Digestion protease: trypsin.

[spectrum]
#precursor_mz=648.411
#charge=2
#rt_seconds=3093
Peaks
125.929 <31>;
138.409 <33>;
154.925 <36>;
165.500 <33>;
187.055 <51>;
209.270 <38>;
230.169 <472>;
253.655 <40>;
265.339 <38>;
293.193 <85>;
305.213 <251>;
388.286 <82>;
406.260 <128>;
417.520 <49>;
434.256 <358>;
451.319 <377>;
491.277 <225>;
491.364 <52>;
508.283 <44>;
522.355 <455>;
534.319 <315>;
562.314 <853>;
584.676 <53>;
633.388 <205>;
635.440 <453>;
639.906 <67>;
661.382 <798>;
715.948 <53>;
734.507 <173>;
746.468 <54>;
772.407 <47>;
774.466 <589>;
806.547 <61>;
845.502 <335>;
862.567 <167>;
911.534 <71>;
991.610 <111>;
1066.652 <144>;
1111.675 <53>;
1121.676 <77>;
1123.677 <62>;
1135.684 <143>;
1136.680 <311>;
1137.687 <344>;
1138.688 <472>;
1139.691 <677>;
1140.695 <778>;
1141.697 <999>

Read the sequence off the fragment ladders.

A neutral mass of 1294.807 Da follows from the precursor at m/z 648.411 with charge 2+.

From the C-terminus, the y series, with water plus one proton (19.018) as its origin:
y1 451.319: +432.301 = K(+304.21)
y2 522.355: +71.036 = A
y3 635.440: +113.085 = L/I
y4 734.507: +99.067 = V
y ion 862.567: +128.060 = perhaps Q, or A + G (order unknown)
Step from the final y ion to the whole peptide (MH+): 433.25 = E with the terminal +304.21

b series, reading in from the N-terminus, initial value a proton (1.007):
b1 434.256: +433.249 = E with the terminal +304.21
b2 491.277: +57.021 = G
b3 562.314: +71.037 = A
b4 661.382: +99.068 = V
b5 774.466: +113.084 = L/I
b6 845.502: +71.036 = A
Between the last b ion and the whole peptide (MH+ - H2O): 432.30 = K(+304.21)

The matching sequence is [+304.2071]-EGAVLAK[+304.2071], which has a calculated mass of 1294.811 Da. Note that the steps do not separate L from I.

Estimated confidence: secure
Peak annotations:
451.32 y1 +K[+304.2071]
522.36 y2 +A
635.44 y3 +L
734.51 y4 +V
862.57 y6 +GA
434.26 b1 +[+304.2071]-E
491.28 b2 +G
562.31 b3 +A
661.38 b4 +V
774.47 b5 +L
845.50 b6 +A
406.26 a1
534.32 a3
633.39 a4
746.47 a5
305.21 tag ion